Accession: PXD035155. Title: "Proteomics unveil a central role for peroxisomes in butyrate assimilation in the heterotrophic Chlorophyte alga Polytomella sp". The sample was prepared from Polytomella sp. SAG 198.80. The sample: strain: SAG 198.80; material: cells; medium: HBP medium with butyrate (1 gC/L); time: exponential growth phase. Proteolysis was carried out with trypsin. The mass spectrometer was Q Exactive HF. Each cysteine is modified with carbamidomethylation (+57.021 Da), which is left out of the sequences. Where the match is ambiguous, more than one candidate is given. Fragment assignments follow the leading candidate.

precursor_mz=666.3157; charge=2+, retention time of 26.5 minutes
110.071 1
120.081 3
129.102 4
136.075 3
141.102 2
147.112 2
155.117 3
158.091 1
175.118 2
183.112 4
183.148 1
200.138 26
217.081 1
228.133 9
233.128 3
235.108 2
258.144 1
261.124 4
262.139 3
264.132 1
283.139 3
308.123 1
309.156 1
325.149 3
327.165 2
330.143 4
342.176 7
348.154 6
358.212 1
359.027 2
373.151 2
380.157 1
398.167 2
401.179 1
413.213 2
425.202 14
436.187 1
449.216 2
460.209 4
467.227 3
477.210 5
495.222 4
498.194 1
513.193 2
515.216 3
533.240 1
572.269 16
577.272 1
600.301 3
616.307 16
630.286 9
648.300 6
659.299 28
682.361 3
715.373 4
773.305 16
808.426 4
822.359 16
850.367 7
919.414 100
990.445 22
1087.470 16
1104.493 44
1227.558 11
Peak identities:
ion	m/z
y1 +K	147.112
y2 +D	262.139
y3 +Y	425.202
y4 +F	572.269
y5 +S	659.299
y6 +Y	822.359
y7 +P	919.414
y7²⁺	460.209
y8 +A	990.445
y9 +N	1104.493
b2 +NI	228.133
b3 +N	342.176
b4 +A	413.213
y1-H2O	129.102
y9-NH3	1087.470
b3-NH3	325.149
a2	200.138
int PY-CO	233.128
int SF	235.108
int PY	261.124
int NAP	283.139
int PYS-H2O	330.143
int PYS	348.154
int YSF-H2O	380.157
int YSF	398.167
int PYSF	495.222
int SFYD	513.193
int PYSFYD	773.305
immonium F	120.081
immonium Y	136.075
Ranked matches:
#1 NINAPYSFYDK	99%
PTMs: none | Calculated monoisotopic mass: 1330.6194 Da | Mass error: -1.9 ppm | Intensity explained: 77% | Backbone bonds with an ion: 9 of 10 | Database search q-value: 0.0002 | Protein match: glucose-1-phosphate adenylyltransferase (PPAR00522_LOCUS19355, A0A7S0VIW4) | Precursor neutral mass: 1330.617 Da | Residues whose order the peaks leave open: N1-I2